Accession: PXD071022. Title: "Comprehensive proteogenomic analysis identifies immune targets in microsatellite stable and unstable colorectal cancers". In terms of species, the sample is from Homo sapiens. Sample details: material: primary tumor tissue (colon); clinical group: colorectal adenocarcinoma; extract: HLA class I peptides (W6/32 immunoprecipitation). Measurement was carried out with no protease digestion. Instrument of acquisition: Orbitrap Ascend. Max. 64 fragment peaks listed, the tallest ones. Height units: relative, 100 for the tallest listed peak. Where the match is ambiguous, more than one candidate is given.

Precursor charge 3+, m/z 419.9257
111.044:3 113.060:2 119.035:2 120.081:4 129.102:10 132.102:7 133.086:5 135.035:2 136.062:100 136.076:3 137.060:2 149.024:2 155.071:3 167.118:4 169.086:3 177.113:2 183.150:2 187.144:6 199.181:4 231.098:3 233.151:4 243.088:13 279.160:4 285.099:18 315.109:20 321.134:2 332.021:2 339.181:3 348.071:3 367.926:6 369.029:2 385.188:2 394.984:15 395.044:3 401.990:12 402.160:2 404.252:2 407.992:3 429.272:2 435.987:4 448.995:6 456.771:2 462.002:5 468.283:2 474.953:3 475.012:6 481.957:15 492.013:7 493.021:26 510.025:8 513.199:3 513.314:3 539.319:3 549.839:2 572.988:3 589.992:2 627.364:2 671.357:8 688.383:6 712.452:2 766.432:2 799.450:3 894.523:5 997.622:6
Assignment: KPLSNMKILTL
Chance of being right: 0.90
Molecular formula: C57H104N14O15S
Precursor error: +2.1 ppm
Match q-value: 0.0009
Peak annotations: 132.102 (y1); 233.151 (y2); 456.771 (b8^2+); 513.314 (b9^2+); 671.357 (b6); 799.450 (b7); 894.523 (b8-H2O)